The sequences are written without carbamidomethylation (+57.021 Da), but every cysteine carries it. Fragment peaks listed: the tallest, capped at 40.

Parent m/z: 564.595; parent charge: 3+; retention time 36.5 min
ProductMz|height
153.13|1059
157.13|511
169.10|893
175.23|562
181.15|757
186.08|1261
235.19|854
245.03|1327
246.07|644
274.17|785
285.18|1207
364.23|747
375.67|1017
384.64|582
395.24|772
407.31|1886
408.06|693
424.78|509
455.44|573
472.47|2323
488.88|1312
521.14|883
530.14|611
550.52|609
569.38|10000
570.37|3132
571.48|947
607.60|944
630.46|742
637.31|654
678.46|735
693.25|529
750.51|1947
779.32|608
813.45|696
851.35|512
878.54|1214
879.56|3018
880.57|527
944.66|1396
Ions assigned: 175.23 -> y1 +R, 472.47 -> y4 +PAE, 569.38 -> y5 +P, 285.18 -> y5++, 813.45 -> y7 +PM[Oxidation], 407.31 -> y7++, 274.17 -> b3 +SGE, 637.31 -> b6 +PHE, 750.51 -> b7 +L, 879.56 -> b8 +Q[Deamidated], 488.88 -> b9++ +P, 455.44 -> y4-NH3, 375.67 -> b7++ or y3, 570.37 -> y5 13C, 880.57 -> b8 13C
Interpretation: SGEPHELQ[Deamidated]PM[Oxidation]PPAER
ID confidence: confident
Mods: deamidation on Q8 and oxidation on M10
Bonds covered: 8 of 14
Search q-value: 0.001
Source protein: Jag-related protein (DR_0246, Q9RXR1)
Protein's organism: Deinococcus radiodurans
Neutral mass: 1690.763 Da
Stretches of unproven order: S1-E3, P4-E6, P12-E14

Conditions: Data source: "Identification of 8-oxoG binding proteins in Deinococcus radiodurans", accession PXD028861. The sample under study is from Deinococcus radiodurans R1 = ATCC 13939 = DSM 20539. Sample details: strain: R1 (ATCC 13939); material: whole-cell lysate; genotype: wild type; treatment: 8-oxoG-modified RNA bait; medium: TGY; time: harvested at OD600 0.8; extract: RNA affinity pull-down eluate. Digestion: trypsin. Fragmentation mode: HCD. Fragments were measured at unit resolution, so match them within 0.5 m/z.